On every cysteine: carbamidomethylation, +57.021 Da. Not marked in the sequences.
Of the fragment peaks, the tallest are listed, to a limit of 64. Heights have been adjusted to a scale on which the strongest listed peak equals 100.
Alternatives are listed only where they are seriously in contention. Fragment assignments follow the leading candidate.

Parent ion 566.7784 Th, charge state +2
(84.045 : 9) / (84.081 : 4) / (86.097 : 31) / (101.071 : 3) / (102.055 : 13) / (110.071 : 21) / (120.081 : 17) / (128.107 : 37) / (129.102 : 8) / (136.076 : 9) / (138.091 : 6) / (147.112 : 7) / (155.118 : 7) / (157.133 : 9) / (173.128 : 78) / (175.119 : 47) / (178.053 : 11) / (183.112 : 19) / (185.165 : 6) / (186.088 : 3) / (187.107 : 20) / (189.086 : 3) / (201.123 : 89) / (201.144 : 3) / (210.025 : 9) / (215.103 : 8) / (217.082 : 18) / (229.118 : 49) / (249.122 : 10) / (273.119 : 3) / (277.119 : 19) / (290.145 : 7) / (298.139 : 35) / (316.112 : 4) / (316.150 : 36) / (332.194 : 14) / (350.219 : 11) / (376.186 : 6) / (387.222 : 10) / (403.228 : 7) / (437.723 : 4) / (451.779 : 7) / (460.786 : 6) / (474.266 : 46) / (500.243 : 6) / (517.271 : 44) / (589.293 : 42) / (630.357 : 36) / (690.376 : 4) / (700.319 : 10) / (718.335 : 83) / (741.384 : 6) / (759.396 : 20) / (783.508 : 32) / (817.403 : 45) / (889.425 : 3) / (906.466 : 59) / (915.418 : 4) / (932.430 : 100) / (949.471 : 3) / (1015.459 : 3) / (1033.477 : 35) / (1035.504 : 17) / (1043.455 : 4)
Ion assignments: immonium E-H2O (84.05), immonium L/I (86.10), immonium E (102.06), a2 (173.13), y1 (175.12), b2-H2O (183.11), int. DV-CO (187.11), int. TD-CO (189.09), b2 (201.12), int. DV (215.10), int. TD (217.08), int. VE (229.12), y2-NH3 (273.12), y2 (290.15), b3-H2O (298.14), int. EDA (316.11), b3 (316.15), y3 (403.23), y4 (474.27), y5 (589.29), y6-H2O (700.32), y6 (718.34), y7 (817.40), y8 (932.43), y9-H2O (1015.46), y9 (1033.48)
Putative peptide: VTDVEDALDR (99%)
PTMs: none
Chemical formula: C46H77N13O20
Calculated monoisotopic mass: 1131.5408 Da
Precursor mass error: +1.3 ppm
Backbone bonds with an ion: 9 of 9
Source protein: Phosphoglucosamine mutase (glmM, A0A9R0NRE6)

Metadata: Sample from Amycolatopsis mediterranei S699. Recorded for this sample: material: cells. Peptides were generated by digestion with trypsin. MS instrument: Q Exactive.